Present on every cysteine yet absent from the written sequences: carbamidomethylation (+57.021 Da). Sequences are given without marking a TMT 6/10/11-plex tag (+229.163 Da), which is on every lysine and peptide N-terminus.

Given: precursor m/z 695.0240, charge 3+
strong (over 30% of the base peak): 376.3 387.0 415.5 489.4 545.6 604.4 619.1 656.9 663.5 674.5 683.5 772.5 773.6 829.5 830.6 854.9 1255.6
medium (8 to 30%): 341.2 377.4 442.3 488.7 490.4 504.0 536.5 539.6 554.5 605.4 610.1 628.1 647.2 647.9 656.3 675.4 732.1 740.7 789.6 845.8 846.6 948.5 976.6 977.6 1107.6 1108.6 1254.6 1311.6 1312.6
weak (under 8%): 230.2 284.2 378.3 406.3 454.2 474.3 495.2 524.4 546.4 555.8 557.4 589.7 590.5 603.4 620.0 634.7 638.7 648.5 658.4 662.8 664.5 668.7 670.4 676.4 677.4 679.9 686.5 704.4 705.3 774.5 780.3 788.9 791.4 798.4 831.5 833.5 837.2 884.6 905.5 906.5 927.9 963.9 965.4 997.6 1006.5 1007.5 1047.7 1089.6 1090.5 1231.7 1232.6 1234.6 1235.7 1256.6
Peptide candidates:
#1 EEDTSNTTFGPADLK, 99%
Mods: only the fixed ones
Formula: C84[13C]8H145N19[15N]2O33
Theoretical neutral mass: 2082.0523 Da
Mass error: -1.0 ppm
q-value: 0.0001
From protein: Nucleosome-remodeling factor subunit BPTF (BPTF, Q12830)
Taxon: Homo sapiens
Observed mass: 2082.050 Da
Order not shown by the fragments: E1-D3
Annotated peaks:
| m/z | ion |
|---|---|
| 387.0 | y5^2+ |
| 545.6 | b8-18^2+ |
| 829.5 | y6 |
| 489.4 | y2 |
| 415.5 | y6^2+ |
| 772.5 | y5 |
| 376.3 | y1 |
| 830.6 | y6 13C |
| 604.4 | y3 |
| 656.3 | b10^2+ |
| 488.7 | y7^2+ |
| 1254.6 | b9 |
| 740.7 | b12^2+ or y12^2+ |
| 377.4 | y1 13C |
| 976.6 | y7 |
| 605.4 | y3 13C |
| 1311.6 | b10 |
| 732.1 | y12-18^2+ or b12-17^2+ |
| 647.2 | y10^2+ or b10-18^2+ |
| 490.4 | y2 13C |
| 554.5 | b8^2+ |
| 539.6 | y8^2+ |
| 1107.6 | b8 |
| 504.0 | b7^2+ |
| 628.1 | b9^2+ |
| 675.4 | y4 |
| 1090.5 | b8-17 |
| 1006.5 | b7 |
| 905.5 | b6 |
| 1089.6 | b8-18 |
| 906.5 | b6 13C |
| 603.4 | b3 |
| 704.4 | b4 |
| 791.4 | b5 |

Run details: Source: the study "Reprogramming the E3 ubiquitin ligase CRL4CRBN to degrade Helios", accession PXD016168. Sample from Homo sapiens. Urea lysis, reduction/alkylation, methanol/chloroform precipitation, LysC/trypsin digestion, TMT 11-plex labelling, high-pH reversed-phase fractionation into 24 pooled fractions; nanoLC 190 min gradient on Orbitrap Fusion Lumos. Conditions of this sample: run type: fraction series; strain: Jurkat; material: cells; health: T-cell acute lymphoblastic leukemia cell line; time: 4 hours; tmt channels: vehicle (DMSO) x3, ALV1 1 µM, ALV2 1 µM; fraction: 8. Peptides were produced with trypsin as the protease. The peptide ions were fragmented by CID; the mass spectrometer was Orbitrap Fusion Lumos. Expect fragment mass errors of up to 0.5 m/z.